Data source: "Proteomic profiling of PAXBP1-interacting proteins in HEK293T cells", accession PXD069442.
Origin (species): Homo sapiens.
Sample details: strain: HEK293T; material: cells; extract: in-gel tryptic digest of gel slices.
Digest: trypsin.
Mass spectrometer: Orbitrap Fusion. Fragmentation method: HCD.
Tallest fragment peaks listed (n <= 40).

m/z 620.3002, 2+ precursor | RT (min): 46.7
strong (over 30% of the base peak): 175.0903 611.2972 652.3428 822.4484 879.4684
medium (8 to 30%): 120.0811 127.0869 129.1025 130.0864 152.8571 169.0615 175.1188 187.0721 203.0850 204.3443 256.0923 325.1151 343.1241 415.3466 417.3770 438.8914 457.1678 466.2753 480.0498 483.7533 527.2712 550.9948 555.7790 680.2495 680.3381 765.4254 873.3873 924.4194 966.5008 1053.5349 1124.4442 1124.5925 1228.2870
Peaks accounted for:
466.28 y3 +RYK
652.34 y5 +GE
765.43 y6 +I
822.45 y7 +G
879.47 y8 +G
966.50 y9 +S
483.75 y9^2+
1053.53 y10 +S
527.27 y10^2+
555.78 y11^2+ +G
187.07 b2 +EG
129.10 y1-18
130.09 y1-17
169.06 b2-18
256.09 b3-18
343.12 b4-18
457.17 b6-18
611.30 precursor-18^2+
Suggested sequence: EGSSGGIGERYK
ID confidence: 0.99
Modifications: none; Error: -2.6 ppm; Intensity explained: 67%; Bond coverage: 8 of 11; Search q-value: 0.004; From protein: PAX3- and PAX7-binding protein 1 (PAXBP1, Q9Y5B6); Protein positions: 431-442; Peptide ends: one end was not made by the enzyme; Stretches of unproven order: G8-E9, R10-K12